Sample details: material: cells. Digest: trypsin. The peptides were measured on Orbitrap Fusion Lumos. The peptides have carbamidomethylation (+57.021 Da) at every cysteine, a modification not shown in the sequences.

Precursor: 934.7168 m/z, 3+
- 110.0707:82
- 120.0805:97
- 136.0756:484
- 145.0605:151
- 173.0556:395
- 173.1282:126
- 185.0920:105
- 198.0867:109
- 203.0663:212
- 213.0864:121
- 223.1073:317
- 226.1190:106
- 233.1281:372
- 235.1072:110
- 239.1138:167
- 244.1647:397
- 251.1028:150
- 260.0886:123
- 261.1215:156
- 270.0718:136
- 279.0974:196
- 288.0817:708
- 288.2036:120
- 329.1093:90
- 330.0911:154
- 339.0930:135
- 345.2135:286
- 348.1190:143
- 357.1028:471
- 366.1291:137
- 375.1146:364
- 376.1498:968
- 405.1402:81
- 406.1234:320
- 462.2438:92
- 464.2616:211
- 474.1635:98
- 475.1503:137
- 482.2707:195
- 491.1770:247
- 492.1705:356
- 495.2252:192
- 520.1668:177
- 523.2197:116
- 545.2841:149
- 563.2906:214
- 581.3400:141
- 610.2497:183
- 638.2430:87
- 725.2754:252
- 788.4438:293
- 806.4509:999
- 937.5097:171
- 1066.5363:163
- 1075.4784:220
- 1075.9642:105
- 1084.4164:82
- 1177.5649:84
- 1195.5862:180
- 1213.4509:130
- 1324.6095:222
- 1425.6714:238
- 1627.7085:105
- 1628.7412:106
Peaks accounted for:
244.1647	y2 +PK
345.2135	y3 +T
482.2707	y4 +H
581.3400	y5 +V
806.4509	y7 +PQ
1066.5363	y9 +EM
1195.5862	y10 +E
1324.6095	y11 +E
1425.6714	y12 +T
1627.7085	y14 +SD
1075.4784	y18++
173.0556	b2 +DG
288.0817	b3 +D
375.1146	b4 +S
464.2616	y4-H2O
233.1281	y4-NH3++
788.4438	y7-H2O
1177.5649	y10-H2O
270.0718	b3-H2O
357.1028	b4-H2O
520.1668	b5-H2O
145.0605	a2
260.0886	a3
185.0920	internal DP-CO
203.0663	internal DS
213.0864	internal DP
223.1073	internal SY-CO
226.1190	internal PQ
235.1072	internal FS
239.1138	internal HT
251.1028	internal SY
261.1215	internal PY
279.0974	internal YD
348.1190	internal DSY-H2O
366.1291	internal DSY
376.1498	internal YDP
462.2438	internal PQVH
491.1770	internal DPYD
523.2197	internal PYDF
563.2906	internal PQVHT
610.2497	internal PYDFS
725.2754	internal PYDFSD
110.0707	H immonium
120.0805	F immonium
136.0756	Y immonium
Possible sequences:
- DGDSYDPYDFSDTEEEMPQVHTPK	high, 99%
Chemical formula: C120H168N28O48S
Explained intensity: 80%
Backbone bonds with an ion: 14 of 23
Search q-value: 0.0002
Neutral mass: 2801.129 Da